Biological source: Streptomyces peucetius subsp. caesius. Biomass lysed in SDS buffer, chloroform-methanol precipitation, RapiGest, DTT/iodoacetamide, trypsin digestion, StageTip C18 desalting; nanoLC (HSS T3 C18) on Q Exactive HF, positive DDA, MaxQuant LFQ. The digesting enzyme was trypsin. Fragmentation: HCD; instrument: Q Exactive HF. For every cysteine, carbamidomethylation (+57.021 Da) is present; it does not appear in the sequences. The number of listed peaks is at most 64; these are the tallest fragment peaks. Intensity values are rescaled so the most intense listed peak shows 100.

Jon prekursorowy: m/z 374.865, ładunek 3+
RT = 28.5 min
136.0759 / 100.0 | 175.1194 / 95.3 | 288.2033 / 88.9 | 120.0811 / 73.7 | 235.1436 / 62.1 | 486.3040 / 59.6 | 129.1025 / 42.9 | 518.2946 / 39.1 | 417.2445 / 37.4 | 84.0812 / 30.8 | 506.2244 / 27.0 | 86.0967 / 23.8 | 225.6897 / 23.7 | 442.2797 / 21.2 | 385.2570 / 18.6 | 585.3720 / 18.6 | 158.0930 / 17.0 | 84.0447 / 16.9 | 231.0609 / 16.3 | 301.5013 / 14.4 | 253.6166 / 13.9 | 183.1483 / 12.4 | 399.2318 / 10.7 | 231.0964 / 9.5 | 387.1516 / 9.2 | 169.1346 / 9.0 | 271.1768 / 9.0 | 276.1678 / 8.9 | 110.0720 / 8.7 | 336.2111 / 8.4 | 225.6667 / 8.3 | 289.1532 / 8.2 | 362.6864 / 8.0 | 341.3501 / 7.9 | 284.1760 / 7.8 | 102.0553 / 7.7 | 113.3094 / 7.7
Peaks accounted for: immonium E-H2O = 84.0447 | immonium K-NH3 = 84.0812 | immonium L/I = 86.0967 | immonium E = 102.0553 | immonium F = 120.0811 | y1-NH3 = 158.0930 | y1 = 175.1194 | int DD = 231.0609 | int TE = 231.0964 | b4++ = 253.6166 | y2-NH3 = 271.1768 | b2 = 276.1678 | y2 = 288.2033 | y3-H2O = 399.2318 | y3 = 417.2445 | b4 = 506.2244 | y4 = 518.2946
Best hit: FKDDVTEIR (98%)
Formula: C49H79N13O17
Backbone bonds with an ion: 6 of 8
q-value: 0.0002
From protein: Translation initiation factor IF-2 (infB, A0ABY6IDD9)
Location: 985-993